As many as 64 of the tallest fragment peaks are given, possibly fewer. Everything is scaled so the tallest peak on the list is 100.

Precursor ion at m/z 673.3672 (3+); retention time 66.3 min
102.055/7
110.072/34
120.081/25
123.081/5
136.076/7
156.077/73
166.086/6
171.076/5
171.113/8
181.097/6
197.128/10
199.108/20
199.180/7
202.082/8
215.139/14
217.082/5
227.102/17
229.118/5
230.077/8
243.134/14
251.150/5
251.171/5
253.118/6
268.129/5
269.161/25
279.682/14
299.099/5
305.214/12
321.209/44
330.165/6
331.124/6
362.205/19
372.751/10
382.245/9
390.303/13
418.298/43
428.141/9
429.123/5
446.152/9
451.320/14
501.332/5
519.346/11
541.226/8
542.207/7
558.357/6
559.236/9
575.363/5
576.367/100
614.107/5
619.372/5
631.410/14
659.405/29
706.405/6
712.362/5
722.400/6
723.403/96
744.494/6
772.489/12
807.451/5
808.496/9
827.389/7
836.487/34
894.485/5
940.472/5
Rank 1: (+304.21)-ITGM(+15.99)LLEIDNSELLH
Match confidence: 0.99
Elemental formula: C82[13C]7H149N19[15N]2O29S; Monoisotopic mass: 2017.0726 Da; Precursor mass error: +3.5 ppm; Explained intensity: 65%; Neutral mass: 2017.080 Da; Order not shown by the fragments: L6-E7, N10-E12
Fragment ions:
576.367 → b3
723.403 → b4
156.077 → y1
418.298 → b1
836.487 → b5
110.072 → H immonium
659.405 → b4-CH4SO
269.161 → y2
215.139 → internal-LE-CO
243.134 → internal-LE
390.303 → a1
305.214 → tag ion
772.489 → b5-CH4SO
519.346 → b2
382.245 → y3
808.496 → a5
446.152 → internal-DNSE
230.077 → internal-DN
202.082 → internal-NS
102.055 → E immonium
827.389 → y7
331.124 → internal-NSE
330.165 → internal-SEL
558.357 → b3-H2O
229.118 → internal-ID
217.082 → internal-SE
251.150 → y2-H2O
712.362 → y6
501.332 → b2-H2O
940.472 → y8

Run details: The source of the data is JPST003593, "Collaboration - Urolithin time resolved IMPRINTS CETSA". Material from Homo sapiens was analysed. Sample details: strain: HEK293; material: cells; fraction: 8. The proteins underwent trypsin digestion. Instrument: Q Exactive (fragmentation by HCD).